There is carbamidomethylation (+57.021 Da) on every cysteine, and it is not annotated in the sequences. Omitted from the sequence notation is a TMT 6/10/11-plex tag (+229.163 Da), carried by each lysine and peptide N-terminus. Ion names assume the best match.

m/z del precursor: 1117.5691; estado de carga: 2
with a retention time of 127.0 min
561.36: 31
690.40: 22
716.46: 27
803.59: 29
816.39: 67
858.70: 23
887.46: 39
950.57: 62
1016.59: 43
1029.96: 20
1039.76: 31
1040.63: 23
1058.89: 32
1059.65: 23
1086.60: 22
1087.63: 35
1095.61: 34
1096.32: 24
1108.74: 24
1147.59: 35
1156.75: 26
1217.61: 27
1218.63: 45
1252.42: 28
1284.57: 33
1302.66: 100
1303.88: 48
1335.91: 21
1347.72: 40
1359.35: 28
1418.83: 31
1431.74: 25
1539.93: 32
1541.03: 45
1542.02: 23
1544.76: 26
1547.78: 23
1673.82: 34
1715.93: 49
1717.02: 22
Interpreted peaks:
ion	m/z
y3 +NAK	561.36
y4 +E	690.40
y5 +L	803.59
y6 +F	950.57
y7 +H	1087.63
y8 +M	1218.63
y9 +E	1347.72
y10 +A	1418.83
y11 +E	1547.78
y13 +PA	1715.93
y13^2+	858.70
b6	816.39
b7 +A	887.46
b8 +E	1016.59
b9 +M	1147.59
b10 +H	1284.57
b11 +F	1431.74
b11^2+	716.46
b12 +L	1544.76
b13 +E	1673.82
precursor-H2O^2+	1108.74
y13 isotope	1717.02
ID: GMTPAEAEMHFLENAK [99%]
Elemental formula: C92[13C]8H158N22[15N]2O29S2 | Precursor error: -1.8 ppm | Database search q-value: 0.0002 | Protein: Band 4.1-like protein 3 (EPB41L3, Q9Y2J2) | Location: 276-291 | Protein's organism: Homo sapiens | Order not fixed by the main ion series: G1-T3, P4-A5, N14-K16

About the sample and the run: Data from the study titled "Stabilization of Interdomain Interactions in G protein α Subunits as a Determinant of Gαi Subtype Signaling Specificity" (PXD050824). Sample: Homo sapiens. Proteolysis was carried out with trypsin. The peptide ions were fragmented by CID; the mass spectrometer was Orbitrap Fusion. The fragment scans are low resolution (about ±0.5 m/z).